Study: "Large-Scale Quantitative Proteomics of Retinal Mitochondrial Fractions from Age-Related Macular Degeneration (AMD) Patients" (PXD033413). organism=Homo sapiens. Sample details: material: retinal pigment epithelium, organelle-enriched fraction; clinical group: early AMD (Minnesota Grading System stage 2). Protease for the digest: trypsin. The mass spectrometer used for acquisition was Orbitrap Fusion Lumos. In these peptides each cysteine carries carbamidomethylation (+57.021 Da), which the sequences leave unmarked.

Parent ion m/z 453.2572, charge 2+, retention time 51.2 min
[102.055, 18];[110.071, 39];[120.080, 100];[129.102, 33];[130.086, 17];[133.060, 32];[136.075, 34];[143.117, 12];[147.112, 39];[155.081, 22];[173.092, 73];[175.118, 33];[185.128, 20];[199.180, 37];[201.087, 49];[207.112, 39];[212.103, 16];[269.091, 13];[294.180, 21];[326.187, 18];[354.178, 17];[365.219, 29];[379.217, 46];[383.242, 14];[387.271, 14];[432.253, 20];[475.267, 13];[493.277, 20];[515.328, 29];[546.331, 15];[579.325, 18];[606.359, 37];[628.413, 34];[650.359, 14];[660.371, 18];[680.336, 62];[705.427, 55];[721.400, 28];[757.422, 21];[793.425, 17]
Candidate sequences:
- AEVLQAFK (prob. 99%)
Mods: none
Error: -2.2 ppm
Bonds covered: 6 of 7
Taxon: Homo sapiens
Measured neutral mass: 904.500 Da
Residues whose order the peaks leave open: A1-E2
Peak labels: imm. E (102.055) | imm. F (120.080) | y1-H2O (129.102) | y1-NH3 (130.086) | y1 (147.112) | a2 (173.092) | b2 (201.087) | y2 (294.180) | y3 (365.219) | y4-H2O (475.267) | y4 (493.277) | y5 (606.359) | y6 (705.427)